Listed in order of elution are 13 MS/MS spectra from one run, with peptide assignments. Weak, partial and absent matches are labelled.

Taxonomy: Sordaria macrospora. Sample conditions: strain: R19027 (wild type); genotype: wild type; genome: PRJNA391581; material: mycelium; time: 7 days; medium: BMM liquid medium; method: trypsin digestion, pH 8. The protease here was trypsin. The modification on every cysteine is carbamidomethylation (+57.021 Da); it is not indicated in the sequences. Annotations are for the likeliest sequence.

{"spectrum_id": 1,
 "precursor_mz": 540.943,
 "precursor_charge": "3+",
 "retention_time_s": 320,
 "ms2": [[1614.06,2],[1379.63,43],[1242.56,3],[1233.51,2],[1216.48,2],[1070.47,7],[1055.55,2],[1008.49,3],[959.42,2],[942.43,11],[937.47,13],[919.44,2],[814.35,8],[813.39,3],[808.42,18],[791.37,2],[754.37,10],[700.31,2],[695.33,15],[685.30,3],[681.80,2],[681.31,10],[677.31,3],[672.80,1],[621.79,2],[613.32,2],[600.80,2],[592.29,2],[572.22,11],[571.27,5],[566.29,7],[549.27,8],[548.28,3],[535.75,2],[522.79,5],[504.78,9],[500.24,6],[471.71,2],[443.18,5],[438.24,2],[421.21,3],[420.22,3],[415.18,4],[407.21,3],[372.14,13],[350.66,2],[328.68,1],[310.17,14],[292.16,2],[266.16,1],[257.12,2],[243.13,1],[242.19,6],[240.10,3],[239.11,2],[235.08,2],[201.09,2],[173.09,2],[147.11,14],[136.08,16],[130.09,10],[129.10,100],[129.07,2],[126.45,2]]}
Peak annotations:
ion	m/z
y1	147.11
y2	310.17
y3	438.24
y4	566.29
y5	695.33
y6	808.42
y7	937.47
y8	1008.49
y10	1242.56
y10 2+	621.79
y11	1379.63
y12 2+	754.37
b2	242.19
b5	613.32
b7	813.39
b7 2+	407.21
b9	1055.55
b10 2+	592.29
y1-H2O	129.10
y1-NH3	130.09
y2-H2O	292.16
y3-H2O	420.22
y3-NH3	421.21
y4-H2O	548.28
y4-NH3	549.27
y5-H2O	677.31
y7-H2O	919.44
y11-H2O 2+	681.31
y11-NH3 2+	681.80
internal-AE-CO	173.09
internal-AE	201.09
internal-HD[-18.0106]	235.08
internal-EL	243.13
internal-QQ	257.12
internal-KH	266.16
internal-HD[-18.0106]H	372.14
internal-HD[-18.0106]HA	443.18
internal-KHD[-18.0106]H	500.24
Imm-Y	136.08
Peptide candidates:
- IKHD[-18.0106]HAELEQQYK: 85%
PTMs: dehydration on D4
Formula: C72H109N21O22
Organism: Sordaria macrospora

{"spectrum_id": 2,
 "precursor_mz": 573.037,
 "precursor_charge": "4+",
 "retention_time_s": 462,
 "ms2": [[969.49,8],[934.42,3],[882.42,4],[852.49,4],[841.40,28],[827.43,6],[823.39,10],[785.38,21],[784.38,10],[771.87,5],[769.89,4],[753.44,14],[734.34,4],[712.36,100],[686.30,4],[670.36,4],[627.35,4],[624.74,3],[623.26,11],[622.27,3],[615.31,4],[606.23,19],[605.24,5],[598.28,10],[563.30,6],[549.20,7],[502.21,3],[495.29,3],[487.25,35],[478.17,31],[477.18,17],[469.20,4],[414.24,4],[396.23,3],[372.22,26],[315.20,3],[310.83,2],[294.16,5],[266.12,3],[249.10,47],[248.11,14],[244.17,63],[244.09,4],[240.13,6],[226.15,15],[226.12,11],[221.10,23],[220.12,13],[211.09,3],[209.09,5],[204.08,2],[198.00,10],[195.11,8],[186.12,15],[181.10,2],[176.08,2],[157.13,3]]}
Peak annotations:
ion	m/z
y2	244.17
y3	315.20
y4	372.22
y5	487.25
y6	615.31
y7	712.36
y8	841.40
y9	969.49
y11 2+	563.30
y15 2+	769.89
b2	266.12
b7	623.26
y2-H2O	226.15
y6-NH3	598.28
y8-H2O	823.39
b2-H2O	248.11
b2-NH3	249.10
b5-H2O	477.18
b5-NH3	478.17
b6-NH3	549.20
b7-H2O	605.24
b7-NH3	606.23
internal-GK	186.12
internal-PQ	226.12
internal-EN	244.09
internal-PQN[+0.9840]GA	469.20
Peptide candidates:
- QHGGDAGKAENVGVKEPQN[+0.9840]GAPK: 99%
PTMs: deamidation on N19
Formula: C95H153N31O35
Organism: Sordaria macrospora

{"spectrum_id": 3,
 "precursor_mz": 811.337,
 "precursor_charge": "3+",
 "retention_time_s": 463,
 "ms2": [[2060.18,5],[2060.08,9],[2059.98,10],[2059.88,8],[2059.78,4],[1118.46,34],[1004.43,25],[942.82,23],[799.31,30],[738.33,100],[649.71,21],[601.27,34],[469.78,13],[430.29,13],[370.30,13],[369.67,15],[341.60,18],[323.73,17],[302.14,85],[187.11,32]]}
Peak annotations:
ion	m/z
y6	601.27
y7	738.33
y7 2+	369.67
y9	1004.43
y10	1118.46
b2	187.11
b3	302.14
Peptide candidates:
- SVDACTEAHEVDNEHHN[-17.0265]GANSR: 20%
- SVDACTEAHEVDNEHHNGAN[-17.0265]SR: 20%

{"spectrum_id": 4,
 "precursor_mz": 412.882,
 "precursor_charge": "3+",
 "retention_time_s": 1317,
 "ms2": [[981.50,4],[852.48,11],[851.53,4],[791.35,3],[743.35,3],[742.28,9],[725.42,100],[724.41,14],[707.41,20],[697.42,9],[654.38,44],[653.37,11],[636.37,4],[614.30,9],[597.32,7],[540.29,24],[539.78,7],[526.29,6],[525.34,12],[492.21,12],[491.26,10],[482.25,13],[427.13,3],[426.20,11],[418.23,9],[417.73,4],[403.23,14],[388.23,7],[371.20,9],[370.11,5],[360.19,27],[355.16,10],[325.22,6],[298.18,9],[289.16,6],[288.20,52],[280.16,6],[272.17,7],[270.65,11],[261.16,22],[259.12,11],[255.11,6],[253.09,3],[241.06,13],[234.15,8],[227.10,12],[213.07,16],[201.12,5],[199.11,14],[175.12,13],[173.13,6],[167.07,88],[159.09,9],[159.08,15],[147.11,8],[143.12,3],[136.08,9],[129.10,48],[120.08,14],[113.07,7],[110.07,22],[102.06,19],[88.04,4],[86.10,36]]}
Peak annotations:
ion	m/z
y1	175.12
y2	288.20
y3	403.23
y4	540.29
y4 2+	270.65
y5	653.37
y6	724.41
y7	852.48
y8	981.50
y8 2+	491.26
y9 2+	539.78
y9 3+	360.19
b2	159.08
y7-H2O 2+	417.73
y7-NH3 2+	418.23
y8-H2O 2+	482.25
internal-PEQ	355.16
internal-PEQA	426.20
Imm-L/I	86.10
Imm-D	88.04
Imm-E	102.06
Imm-H	110.07
Peptide candidates:
- ASPEQAIHDIR: 99%
PTMs: none
Formula: C52H85N17O18
Organism: Sordaria macrospora

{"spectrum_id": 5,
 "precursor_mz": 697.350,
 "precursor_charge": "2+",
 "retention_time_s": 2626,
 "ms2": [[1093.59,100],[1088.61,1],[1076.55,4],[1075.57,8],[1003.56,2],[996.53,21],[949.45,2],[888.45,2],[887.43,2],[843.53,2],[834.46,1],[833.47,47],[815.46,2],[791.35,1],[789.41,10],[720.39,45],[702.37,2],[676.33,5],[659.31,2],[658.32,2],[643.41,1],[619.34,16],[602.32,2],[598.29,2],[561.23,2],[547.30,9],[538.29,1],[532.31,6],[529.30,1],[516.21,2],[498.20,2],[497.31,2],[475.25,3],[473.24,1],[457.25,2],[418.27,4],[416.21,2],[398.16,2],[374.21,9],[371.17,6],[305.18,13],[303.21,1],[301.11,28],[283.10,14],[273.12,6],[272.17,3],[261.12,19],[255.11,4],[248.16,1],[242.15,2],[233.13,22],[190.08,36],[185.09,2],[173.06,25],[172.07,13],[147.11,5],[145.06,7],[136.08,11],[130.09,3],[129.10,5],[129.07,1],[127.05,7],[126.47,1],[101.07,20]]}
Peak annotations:
ion	m/z
y1	147.11
y2	248.16
y3	305.18
y4	418.27
y5	532.31
y6	619.34
y7	720.39
y8	833.47
y9	996.53
y10	1093.59
y10 2+	547.30
b2	173.06
b3	301.11
b4	398.16
b5	561.23
y1-H2O	129.10
y1-NH3	130.09
y6-NH3	602.32
y7-H2O	702.37
y8-H2O	815.46
y10-H2O	1075.57
y10-H2O 2+	538.29
b3-H2O	283.10
a2	145.06
a3	273.12
internal-PY-CO	233.13
internal-PY	261.12
internal-PYL	374.21
internal-LTSN	416.21
internal-PYLT	475.25
internal-PYLTSN	676.33
Imm-Q	101.07
Imm-Y	136.08
Peptide candidates:
- N[+0.9840]GQPYLTSNIGTK: 98%
PTMs: deamidation on N1
Formula: C60H96N16O22
Organism: Sordaria macrospora

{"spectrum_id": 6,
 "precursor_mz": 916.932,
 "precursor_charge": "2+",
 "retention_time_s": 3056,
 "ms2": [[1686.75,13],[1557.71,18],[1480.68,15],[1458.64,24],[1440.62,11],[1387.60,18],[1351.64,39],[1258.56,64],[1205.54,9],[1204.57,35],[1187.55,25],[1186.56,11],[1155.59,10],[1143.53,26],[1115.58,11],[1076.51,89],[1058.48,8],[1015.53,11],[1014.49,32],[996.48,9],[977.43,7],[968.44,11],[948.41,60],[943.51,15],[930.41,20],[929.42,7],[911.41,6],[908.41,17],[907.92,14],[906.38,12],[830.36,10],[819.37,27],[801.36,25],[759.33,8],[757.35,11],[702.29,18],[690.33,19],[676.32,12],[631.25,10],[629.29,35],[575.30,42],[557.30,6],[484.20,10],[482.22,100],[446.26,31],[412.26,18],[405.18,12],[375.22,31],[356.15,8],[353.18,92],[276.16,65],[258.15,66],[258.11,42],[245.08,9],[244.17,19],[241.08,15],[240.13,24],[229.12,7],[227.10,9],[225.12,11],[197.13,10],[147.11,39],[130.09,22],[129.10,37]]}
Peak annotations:
ion	m/z
y1	147.11
y2	276.16
y3	375.22
y4	446.26
y5	575.30
y6	690.33
y7	819.37
y8	948.41
y9	1076.51
y10	1204.57
y11	1351.64
y11 2+	676.32
y12	1480.68
b2	225.12
b3	353.18
b4	482.22
b5	629.29
b6	757.35
b8	1014.49
b9	1143.53
b10	1258.56
b11	1387.60
b12	1458.64
b13	1557.71
b14	1686.75
y1-H2O	129.10
y1-NH3	130.09
y2-H2O	258.15
y5-H2O	557.30
y7-H2O	801.36
y8-H2O	930.41
y10-H2O	1186.56
y10-NH3	1187.55
b8-H2O	996.48
b12-H2O	1440.62
a2	197.13
prec-H2O 2+	907.92
prec-NH3 2+	908.41
internal-VE	229.12
internal-ED	245.08
internal-QE	258.11
internal-QEF	405.18
Peptide candidates:
- [-18.0106]-ELQEFQKEEDEAVEK: 75%

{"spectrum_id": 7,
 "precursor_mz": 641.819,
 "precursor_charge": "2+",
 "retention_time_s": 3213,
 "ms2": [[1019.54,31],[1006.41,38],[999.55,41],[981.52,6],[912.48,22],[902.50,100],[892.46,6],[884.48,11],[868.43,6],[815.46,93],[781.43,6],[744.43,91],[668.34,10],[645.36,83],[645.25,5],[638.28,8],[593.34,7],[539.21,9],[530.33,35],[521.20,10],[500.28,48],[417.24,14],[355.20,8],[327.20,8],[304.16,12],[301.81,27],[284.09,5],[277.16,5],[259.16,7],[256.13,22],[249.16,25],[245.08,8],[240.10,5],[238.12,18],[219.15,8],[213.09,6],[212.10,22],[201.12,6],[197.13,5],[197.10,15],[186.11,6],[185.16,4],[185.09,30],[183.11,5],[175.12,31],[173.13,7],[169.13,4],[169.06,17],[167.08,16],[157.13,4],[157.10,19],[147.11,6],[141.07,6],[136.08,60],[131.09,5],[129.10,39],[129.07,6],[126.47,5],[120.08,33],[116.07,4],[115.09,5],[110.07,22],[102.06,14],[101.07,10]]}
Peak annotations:
ion	m/z
y1	175.12
y2	304.16
y3	417.24
y4	530.33
y5	645.36
y6	744.43
y7	815.46
y8	902.50
y9	999.55
y9 2+	500.28
b2	169.06
b3	284.09
b6	539.21
b7	638.28
y8-H2O	884.48
b6-H2O	521.20
a2	141.07
internal-PS-CO	157.10
internal-PS-H2O	167.08
internal-PS	185.09
internal-DP	213.09
internal-PSA-H2O	238.12
internal-PSA	256.13
internal-PSAV	355.20
Imm-E	102.06
Peptide candidates:
- N[-17.0265]ADPSAVDLLER: 75%

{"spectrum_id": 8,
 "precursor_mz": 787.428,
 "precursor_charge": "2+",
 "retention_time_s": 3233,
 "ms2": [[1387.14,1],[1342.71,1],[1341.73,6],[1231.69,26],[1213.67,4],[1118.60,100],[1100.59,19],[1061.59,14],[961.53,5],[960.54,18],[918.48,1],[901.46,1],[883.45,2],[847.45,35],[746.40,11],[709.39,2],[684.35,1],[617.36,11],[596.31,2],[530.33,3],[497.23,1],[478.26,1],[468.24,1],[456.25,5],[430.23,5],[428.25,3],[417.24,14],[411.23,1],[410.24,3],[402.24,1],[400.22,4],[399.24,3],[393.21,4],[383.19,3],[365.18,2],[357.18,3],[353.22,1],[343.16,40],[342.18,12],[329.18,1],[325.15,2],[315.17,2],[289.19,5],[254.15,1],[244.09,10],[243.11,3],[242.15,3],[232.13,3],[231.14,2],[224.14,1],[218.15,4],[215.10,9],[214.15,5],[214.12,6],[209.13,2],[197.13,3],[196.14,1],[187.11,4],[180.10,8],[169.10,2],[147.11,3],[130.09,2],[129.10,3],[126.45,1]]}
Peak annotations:
ion	m/z
y1	147.11
y2	218.15
y3	289.19
y4	417.24
y5	530.33
y6	617.36
y7	746.40
y8	847.45
y9	960.54
y10	1061.59
y11	1118.60
y12	1231.69
b2	215.10
b3	343.16
b4	456.25
y1-H2O	129.10
y1-NH3	130.09
y4-H2O	399.24
y4-NH3	400.22
y11-H2O	1100.59
y12-H2O	1213.67
y13-H2O	1341.73
y13-NH3	1342.71
b3-H2O	325.15
b7-H2O	709.39
a2	187.11
a3	315.17
a4	428.25
internal-QI-CO	214.15
internal-QI	242.15
internal-N[+0.9840]Q	244.09
internal-SIQ	329.18
internal-N[+0.9840]QI	357.18
Peptide candidates:
- VN[+0.9840]QIGTLTESIQAAK: 95%
PTMs: deamidation on N2
Formula: C67H116N18O25
Organism: Sordaria macrospora

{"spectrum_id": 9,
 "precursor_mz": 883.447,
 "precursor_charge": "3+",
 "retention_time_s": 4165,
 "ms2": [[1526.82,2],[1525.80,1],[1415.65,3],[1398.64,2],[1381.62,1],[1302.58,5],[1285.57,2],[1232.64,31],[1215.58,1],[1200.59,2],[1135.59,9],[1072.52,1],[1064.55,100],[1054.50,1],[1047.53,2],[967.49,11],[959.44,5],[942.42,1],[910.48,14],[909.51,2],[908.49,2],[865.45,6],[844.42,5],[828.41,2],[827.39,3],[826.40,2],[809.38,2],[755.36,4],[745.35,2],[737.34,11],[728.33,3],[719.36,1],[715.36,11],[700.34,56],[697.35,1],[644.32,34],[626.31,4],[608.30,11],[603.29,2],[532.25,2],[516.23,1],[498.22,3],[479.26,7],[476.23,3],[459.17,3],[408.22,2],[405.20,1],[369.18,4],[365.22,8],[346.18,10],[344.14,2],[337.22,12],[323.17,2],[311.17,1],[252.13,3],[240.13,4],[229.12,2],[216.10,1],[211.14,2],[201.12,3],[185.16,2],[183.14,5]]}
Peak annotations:
ion	m/z
y3	346.18
y5	532.25
y6	603.29
y7	700.34
y9	910.48
y10	967.49
y11	1064.55
y12	1135.59
y13	1232.64
b2	201.12
b7	745.35
b8	844.42
b9	959.44
b10	1072.52
b12	1302.58
b13	1415.65
y11-NH3	1047.53
y13-NH3 2+	608.30
y24-NH3 2+	1215.58
b7-NH3	728.33
b8-H2O	826.40
b8-NH3	827.39
b9-NH3	942.42
b10-H2O	1054.50
b12-NH3	1285.57
b13-NH3	1398.64
internal-LP	211.14
internal-SQ	216.10
internal-DI	229.12
internal-PAA	240.13
internal-PGP	252.13
internal-PAPG	323.17
internal-DID	344.14
internal-PGPI	365.22
internal-DIDD	459.17
Peptide candidates:
- SLSQTNNVDIDDLPAPGPIPAADGNR picked at isotope +1: 90%
PTMs: none
Formula: C111H179N33O42
Organism: Sordaria macrospora

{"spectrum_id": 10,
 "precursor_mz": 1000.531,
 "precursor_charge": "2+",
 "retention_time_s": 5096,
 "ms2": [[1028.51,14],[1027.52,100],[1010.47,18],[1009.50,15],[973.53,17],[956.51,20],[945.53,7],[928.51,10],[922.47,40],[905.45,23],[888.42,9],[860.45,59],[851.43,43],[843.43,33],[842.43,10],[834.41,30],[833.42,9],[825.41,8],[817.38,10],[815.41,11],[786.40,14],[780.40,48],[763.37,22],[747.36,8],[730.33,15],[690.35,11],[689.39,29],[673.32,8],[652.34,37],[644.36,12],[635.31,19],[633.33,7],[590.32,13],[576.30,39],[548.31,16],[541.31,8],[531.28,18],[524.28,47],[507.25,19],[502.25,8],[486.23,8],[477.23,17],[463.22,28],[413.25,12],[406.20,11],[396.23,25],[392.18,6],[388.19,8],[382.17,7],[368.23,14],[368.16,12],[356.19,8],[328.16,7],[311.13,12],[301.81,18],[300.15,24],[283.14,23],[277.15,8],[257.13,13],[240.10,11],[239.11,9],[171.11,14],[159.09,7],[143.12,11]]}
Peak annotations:
ion	m/z
y10	1027.52
b2	171.11
b3	300.15
b4	463.22
b5	576.30
b6	689.39
b8	860.45
b9	973.53
y5-H2O	486.23
y10-H2O	1009.50
y10-NH3	1010.47
b7-NH3	786.40
b8-H2O	842.43
b8-NH3	843.43
b9-NH3	956.51
a2	143.12
a5	548.31
a9	945.53
internal-PAN	283.14
internal-QQA	328.16
internal-NLQ	356.19
internal-EYL-H2O	388.19
internal-VEY	392.18
internal-IPAN	396.23
internal-EYL	406.20
internal-PANLQ	524.28
internal-PANLQQ	652.34
Peptide candidates:
- AVEYLLNGIPANLQQQAAS: 85%
PTMs: none
Formula: C88H142N24O29
Organism: Sordaria macrospora

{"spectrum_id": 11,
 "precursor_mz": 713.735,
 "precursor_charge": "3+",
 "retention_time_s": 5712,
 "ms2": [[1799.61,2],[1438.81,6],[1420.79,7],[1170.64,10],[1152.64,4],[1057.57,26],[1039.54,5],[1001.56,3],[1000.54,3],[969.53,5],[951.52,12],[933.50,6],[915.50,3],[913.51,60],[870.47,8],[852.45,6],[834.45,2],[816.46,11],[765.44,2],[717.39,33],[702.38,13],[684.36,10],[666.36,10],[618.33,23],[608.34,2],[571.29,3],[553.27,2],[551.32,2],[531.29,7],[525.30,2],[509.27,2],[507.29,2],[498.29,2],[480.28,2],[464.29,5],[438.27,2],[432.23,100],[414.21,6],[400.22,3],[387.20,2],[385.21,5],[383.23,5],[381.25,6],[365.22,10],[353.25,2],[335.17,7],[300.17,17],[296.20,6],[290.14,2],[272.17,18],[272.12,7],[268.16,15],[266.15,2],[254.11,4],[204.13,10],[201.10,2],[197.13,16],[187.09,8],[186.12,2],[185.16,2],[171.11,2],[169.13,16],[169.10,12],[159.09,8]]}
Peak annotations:
ion	m/z
y2	204.13
y3	335.17
y4	432.23
y5	531.29
y5 2+	266.15
y6	618.33
y7	717.39
y8	816.46
y9	913.51
y11	1057.57
y12	1170.64
b2	300.17
b3	387.20
b6	702.38
b8	870.47
b9	969.53
y2-H2O	186.12
y4-H2O	414.21
y8-NH3 2+	400.22
y12-H2O	1152.64
y15-NH3	1420.79
b5-H2O	571.29
b6-H2O	684.36
b8-H2O	852.45
b9-H2O	951.52
a2	272.17
internal-PA	169.10
internal-PV-CO	169.13
internal-AV	171.11
internal-PV	197.13
internal-PAV	268.16
internal-STT-H2O	272.12
internal-STT	290.14
internal-PVV	296.20
internal-LPAV	381.25
internal-TLPA	383.23
internal-PAVLG	438.27
internal-PAVLGS	525.30
Imm-W	159.09
Peptide candidates:
- LWSTTLPAVLGSPVVSVPMGK: 99%
PTMs: none
Formula: C99H163N23O27S
Organism: Sordaria macrospora

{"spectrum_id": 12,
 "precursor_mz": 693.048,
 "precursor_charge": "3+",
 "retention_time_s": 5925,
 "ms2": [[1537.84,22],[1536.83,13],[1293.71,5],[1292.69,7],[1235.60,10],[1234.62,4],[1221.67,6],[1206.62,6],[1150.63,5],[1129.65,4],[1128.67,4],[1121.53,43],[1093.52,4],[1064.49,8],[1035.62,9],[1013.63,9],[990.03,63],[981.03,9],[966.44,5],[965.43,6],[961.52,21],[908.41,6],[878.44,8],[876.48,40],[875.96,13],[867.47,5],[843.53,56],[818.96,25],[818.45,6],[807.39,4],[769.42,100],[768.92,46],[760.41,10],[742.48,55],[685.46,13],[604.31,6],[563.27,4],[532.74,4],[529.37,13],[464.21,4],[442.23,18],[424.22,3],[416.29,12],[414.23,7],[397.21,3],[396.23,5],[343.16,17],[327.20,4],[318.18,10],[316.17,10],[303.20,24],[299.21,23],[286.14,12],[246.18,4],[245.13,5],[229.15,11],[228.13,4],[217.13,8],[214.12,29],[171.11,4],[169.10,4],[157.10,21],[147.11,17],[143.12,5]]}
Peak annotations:
ion	m/z
y1	147.11
y2	246.18
y3	303.20
y4	416.29
y5	529.37
y7	685.46
y8	742.48
y9	843.53
y11	1013.63
y12	1150.63
y13	1221.67
y16	1536.83
y16 2+	768.92
y17 2+	818.45
y18 2+	875.96
b2	157.10
b3	214.12
b4	327.20
b5	442.23
b11	1064.49
b12	1121.53
b13	1234.62
y2-NH3	229.15
y16-NH3 2+	760.41
y18-NH3 2+	867.47
y21-NH3 2+	981.03
b5-H2O	424.22
a4	299.21
a5	414.23
a12	1093.52
internal-GL-CO	143.12
internal-GL	171.11
internal-PF-CO	217.13
internal-GGL	228.13
internal-PF	245.13
internal-GLD	286.14
internal-PFA	316.17
internal-GGLD	343.16
y16 isotope	1537.84
Peptide candidates:
- VGGLDVPFAADGLTGGVLLGVK with a sodium ion in place of a proton (+21.982 Da); the site is not settled: 90%
Organism: Sordaria macrospora

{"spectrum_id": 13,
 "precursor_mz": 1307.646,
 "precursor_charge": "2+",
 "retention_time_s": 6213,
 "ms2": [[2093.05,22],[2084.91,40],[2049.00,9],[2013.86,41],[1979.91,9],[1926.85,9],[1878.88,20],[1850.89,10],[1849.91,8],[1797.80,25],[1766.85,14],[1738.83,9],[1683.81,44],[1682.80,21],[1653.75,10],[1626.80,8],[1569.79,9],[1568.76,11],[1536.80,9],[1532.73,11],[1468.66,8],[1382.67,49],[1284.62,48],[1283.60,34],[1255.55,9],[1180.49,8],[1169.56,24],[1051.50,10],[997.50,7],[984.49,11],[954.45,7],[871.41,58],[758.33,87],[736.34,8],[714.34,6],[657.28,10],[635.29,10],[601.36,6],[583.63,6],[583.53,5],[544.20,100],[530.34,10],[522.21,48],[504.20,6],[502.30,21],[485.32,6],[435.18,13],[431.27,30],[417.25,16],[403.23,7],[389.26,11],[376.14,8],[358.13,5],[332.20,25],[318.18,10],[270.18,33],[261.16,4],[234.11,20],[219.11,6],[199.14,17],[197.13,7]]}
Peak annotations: no assignments
Peptide candidates: unassigned